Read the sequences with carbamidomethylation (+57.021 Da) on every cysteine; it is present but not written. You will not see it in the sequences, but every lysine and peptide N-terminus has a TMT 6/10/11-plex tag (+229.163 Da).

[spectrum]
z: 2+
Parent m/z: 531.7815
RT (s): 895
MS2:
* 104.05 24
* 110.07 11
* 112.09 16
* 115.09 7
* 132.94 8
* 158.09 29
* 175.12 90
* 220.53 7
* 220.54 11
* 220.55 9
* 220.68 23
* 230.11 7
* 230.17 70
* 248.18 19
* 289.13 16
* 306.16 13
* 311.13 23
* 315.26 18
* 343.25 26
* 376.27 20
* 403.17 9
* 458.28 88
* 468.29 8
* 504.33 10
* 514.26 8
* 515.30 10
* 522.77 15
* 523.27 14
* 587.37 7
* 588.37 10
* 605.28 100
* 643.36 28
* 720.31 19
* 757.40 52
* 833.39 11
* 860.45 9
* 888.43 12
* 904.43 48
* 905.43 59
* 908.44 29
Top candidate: LDGQNMR (confidence 99%)
Modifications: only the fixed ones
Elemental formula: C40[13C]4H76N13[15N]O14S
Calculated mass: 1061.5491 Da
Precursor mass error: -0.6 ppm
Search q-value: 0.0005
Assigned peaks: y1 175.12 | y2 306.16 | y5 605.28 | y6 720.31 | b1 343.25 | b2 458.28 | b3 515.30 | b4 643.36 | b5 757.40 | y1-NH3 158.09 | y2-NH3 289.13 | y3-NH3 403.17 | a1 315.26 | prec-H2O 2+ 522.77 | prec-NH3 2+ 523.27 | immonium M 104.05 | immonium R-NH3 112.09 | tag ion 230.17

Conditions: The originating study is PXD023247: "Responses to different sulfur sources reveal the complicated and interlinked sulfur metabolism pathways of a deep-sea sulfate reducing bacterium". The analysed material came from Oceanidesulfovibrio marinus. Sample conditions: run type: fraction series; strain: CS1; material: cells. The proteins were cleaved with trypsin. The mass spectrometer used was Q Exactive Plus, with HCD as the fragmentation method.